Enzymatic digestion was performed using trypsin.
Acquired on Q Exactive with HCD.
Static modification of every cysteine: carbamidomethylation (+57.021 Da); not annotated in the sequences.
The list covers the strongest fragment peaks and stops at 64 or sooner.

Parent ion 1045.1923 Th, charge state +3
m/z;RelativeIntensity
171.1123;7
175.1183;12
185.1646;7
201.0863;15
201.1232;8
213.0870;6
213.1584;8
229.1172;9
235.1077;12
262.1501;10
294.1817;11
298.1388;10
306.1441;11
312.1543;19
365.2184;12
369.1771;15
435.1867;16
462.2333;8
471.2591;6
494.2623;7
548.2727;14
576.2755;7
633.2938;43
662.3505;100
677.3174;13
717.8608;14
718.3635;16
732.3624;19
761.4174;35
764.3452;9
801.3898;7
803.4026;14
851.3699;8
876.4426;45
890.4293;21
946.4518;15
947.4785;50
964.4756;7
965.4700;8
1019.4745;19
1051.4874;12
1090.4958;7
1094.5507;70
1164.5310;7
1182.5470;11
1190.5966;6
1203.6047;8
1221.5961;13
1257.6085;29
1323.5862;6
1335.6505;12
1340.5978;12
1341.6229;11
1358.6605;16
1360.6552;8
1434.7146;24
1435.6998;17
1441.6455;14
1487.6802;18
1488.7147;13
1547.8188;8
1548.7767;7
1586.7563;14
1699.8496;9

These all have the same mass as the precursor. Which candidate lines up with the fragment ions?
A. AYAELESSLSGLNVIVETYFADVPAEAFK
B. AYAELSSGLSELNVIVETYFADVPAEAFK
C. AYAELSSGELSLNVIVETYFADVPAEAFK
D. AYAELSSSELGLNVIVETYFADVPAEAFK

Select A (AYAELESSLSGLNVIVETYFADVPAEAFK). Matched b and y fragment ions: 26 for A, 21 for B, 21 for C and 22 for D.

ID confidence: 0.99
What each peak is: 171.1123 -> internal GL, 185.1646 -> internal VI-CO, 201.0863 -> internal AE, 201.1232 -> internal SL, 213.1584 -> internal VI, 229.1172 -> internal VE, 235.1077 -> b2, 294.1817 -> y2, 298.1388 -> internal PAE, 306.1441 -> b3, 312.1543 -> internal DVP, 365.2184 -> y3, 369.1771 -> internal PAEA, 435.1867 -> b4, 494.2623 -> y4, 548.2727 -> b5, 662.3505 -> y6, 677.3174 -> b6, 761.4174 -> y7, 764.3452 -> b7, 851.3699 -> b8, 876.4426 -> y8, 946.4518 -> b9-H2O, 947.4785 -> y9, 964.4756 -> b9, 1051.4874 -> b10, 1090.4958 -> b11-H2O, 1094.5507 -> y10, 1203.6047 -> b12-H2O, 1221.5961 -> b12, 1257.6085 -> y11, 1335.6505 -> b13, 1341.6229 -> y12-NH3, 1358.6605 -> y12, 1434.7146 -> b14, 1487.6802 -> y13, 1547.8188 -> b15, 1586.7563 -> y14, 1699.8496 -> y15